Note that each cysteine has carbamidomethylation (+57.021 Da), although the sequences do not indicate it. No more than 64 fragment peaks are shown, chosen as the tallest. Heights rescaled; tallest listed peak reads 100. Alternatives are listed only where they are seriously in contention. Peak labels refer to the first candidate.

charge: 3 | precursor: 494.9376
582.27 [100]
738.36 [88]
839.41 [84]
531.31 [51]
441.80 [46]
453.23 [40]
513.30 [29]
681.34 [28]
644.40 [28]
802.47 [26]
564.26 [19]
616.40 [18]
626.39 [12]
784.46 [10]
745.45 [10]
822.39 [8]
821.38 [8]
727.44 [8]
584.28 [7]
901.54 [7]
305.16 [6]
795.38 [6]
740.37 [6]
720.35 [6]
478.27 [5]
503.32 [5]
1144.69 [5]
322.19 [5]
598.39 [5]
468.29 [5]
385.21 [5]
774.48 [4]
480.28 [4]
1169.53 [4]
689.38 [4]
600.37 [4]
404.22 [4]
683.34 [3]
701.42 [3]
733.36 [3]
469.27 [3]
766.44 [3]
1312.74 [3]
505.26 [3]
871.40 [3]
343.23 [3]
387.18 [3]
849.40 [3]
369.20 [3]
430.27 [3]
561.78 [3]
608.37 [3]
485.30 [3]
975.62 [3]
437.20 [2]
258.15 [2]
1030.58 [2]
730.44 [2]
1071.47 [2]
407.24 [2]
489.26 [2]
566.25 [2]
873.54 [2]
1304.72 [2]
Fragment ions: 322.19: y_2 +FR; 453.23: y_3 +M; 582.27: y_4 +E; 681.34: y_5 +V; 738.36: y_6 +G; 839.41: y_7 +T; 343.23: b_3 +KLT; 430.27: b_4 +S; 531.31: b_5 +T; 644.40: b_6 +I; 745.45: b_7 +T; 802.47: b_8 +G; 901.54: b_9 +V; 1030.58: b_10 +E; 305.16: y_2-17; 564.26: y_4-18; 720.35: y_6-18; 822.39: y_7-17; 561.78: y_10-18^2+; 513.30: b_5-18; 626.39: b_6-18; 727.44: b_7-18; 784.46: b_8-18; 503.32: a_5; 616.40: a_6; 873.54: a_9; 489.26: parent-17^3+; 258.15: internal TGV; 387.18: internal TGVE
Plausible peptides:
1. KLTSTITGVEMFR [almost certain]
Monoisotopic mass: 1481.7912 Da
Taxon: Flavobacterium johnsoniae
Measured neutral mass: 1481.791 Da

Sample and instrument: Organism of origin: Flavobacterium johnsoniae. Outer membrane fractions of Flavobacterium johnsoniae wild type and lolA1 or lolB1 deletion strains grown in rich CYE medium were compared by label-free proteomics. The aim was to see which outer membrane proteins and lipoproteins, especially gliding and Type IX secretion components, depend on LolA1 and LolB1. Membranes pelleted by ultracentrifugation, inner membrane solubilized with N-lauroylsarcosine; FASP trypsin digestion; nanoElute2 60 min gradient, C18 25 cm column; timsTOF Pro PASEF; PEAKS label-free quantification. Cleavage enzyme: trypsin. Instrument used: timsTOF Pro.